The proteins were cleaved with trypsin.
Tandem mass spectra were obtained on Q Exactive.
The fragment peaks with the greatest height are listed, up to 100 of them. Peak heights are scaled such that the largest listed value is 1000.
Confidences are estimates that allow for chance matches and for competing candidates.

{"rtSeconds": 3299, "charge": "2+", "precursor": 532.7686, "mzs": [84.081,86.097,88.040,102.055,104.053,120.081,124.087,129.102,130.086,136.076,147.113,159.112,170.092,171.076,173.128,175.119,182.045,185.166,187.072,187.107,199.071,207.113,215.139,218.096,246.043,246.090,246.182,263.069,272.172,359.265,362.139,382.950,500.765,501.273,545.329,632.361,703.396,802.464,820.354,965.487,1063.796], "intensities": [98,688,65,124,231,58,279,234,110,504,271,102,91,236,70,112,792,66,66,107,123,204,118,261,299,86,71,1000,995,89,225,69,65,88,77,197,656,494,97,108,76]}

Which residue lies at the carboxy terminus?
Lysine [K].

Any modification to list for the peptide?
Yes. Mods: oxidation on M2.

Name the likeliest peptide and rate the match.
DM(ox)VASGELVK, 0.99

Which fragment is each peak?
immonium K-NH3 = 84.081; immonium L/I = 86.097; a1 = 88.040; immonium E = 102.055; immonium M = 104.053; y1-H2O = 129.102; y1-NH3 = 130.086; y1 = 147.113; internal GE = 187.072; b2-CH4SO = 199.071; y2 = 246.182; b2 = 263.069; y3 = 359.265; b3 = 362.139; parent-CH4SO++ = 500.765; y5 = 545.329; y6 = 632.361; y7 = 703.396; y8 = 802.464

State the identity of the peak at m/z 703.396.
The m/z 703.396 peak is y7, meaning the last 7 residues (ASGELVK), charge 1+.

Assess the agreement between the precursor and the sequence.
The calculated value is m/z 532.7683, and the resulting error is +0.6 ppm.

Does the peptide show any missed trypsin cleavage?
None.

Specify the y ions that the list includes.
y1, y2, y3, y5, y6, y7 and y8.